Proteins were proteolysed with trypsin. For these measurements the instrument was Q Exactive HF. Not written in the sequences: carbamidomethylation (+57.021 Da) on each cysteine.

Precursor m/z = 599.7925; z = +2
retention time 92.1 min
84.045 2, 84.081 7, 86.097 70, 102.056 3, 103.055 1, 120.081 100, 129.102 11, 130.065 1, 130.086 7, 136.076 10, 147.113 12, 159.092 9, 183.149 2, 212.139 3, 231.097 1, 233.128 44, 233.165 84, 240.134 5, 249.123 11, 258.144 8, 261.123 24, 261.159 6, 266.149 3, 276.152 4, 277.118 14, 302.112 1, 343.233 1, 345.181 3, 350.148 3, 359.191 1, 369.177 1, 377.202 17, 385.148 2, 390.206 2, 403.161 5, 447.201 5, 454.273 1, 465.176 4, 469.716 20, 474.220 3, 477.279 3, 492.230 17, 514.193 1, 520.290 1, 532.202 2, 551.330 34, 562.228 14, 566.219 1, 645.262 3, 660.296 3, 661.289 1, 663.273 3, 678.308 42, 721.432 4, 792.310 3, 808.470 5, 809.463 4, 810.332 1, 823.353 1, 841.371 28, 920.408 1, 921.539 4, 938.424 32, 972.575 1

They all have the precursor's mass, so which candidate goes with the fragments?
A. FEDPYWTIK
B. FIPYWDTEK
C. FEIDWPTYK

Option B: FIPYWDTEK.

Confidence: 99%
Peaks accounted for:
84.045 immonium E-H2O
84.081 immonium K-NH3
86.097 immonium L/I
102.056 immonium E
120.081 immonium F
129.102 y1-H2O
130.086 y1-NH3
136.076 immonium Y
147.113 y1
159.092 immonium W
231.097 internal-TE
233.128 internal-PY-CO
233.165 a2
258.144 y2-H2O
261.123 internal-PY
261.159 b2
276.152 y2
302.112 internal-WD
350.148 internal-YW
359.191 y3-H2O
377.202 y3
385.148 internal-WDT-H2O
403.161 internal-WDT
447.201 internal-PYW
465.176 internal-YWD
469.716 y7++
474.220 y4-H2O
492.230 y4
532.202 internal-WDTE
562.228 internal-PYWD
660.296 y5-H2O
663.273 internal-PYWDT
678.308 y5
823.353 y6-H2O
841.371 y6
920.408 y7-H2O
938.424 y7